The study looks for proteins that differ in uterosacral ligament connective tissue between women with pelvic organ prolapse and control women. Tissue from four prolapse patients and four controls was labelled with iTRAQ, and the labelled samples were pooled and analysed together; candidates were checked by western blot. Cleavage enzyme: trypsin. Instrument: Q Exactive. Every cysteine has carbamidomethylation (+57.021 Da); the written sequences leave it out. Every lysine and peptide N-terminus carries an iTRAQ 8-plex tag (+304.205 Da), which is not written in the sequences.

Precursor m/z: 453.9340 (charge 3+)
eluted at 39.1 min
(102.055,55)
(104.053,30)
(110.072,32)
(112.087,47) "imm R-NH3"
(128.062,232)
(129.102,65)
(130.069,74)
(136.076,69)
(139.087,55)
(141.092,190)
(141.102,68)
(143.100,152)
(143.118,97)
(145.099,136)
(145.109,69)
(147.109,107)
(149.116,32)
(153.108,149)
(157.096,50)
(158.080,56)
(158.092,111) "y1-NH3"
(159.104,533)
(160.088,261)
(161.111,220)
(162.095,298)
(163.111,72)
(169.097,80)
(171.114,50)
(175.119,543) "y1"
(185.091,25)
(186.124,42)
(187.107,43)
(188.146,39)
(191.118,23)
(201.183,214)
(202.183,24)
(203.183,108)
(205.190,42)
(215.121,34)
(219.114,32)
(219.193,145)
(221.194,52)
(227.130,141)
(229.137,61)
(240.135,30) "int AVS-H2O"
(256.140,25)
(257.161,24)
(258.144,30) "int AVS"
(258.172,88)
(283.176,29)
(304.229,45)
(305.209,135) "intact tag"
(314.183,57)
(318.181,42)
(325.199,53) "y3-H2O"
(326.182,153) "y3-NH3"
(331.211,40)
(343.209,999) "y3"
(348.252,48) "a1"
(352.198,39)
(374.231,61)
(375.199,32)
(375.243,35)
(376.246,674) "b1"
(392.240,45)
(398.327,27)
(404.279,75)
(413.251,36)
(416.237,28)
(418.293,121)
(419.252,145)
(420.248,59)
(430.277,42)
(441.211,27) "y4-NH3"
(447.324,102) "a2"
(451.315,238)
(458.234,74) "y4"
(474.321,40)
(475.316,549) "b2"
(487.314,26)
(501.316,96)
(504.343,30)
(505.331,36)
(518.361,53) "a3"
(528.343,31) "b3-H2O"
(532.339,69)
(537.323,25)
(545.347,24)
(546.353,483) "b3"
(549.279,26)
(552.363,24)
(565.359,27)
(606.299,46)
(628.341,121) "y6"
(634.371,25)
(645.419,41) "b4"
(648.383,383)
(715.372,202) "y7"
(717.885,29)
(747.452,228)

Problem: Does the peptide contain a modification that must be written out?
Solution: None.

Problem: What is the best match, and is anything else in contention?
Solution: AVAVSGLDPAR (high)

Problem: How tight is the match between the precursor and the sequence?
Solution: The m/z calculates to 453.9348, so the error is -1.7 ppm.

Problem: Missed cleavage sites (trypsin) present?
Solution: Zero.

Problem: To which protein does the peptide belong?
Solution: Tenascin-X (TNXB, P22105), residues 3314 to 3324.

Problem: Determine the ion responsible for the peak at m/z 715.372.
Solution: The peak at m/z 715.372 is assigned to y7, which represents the last 7 residues (SGLDPAR), charge 1+.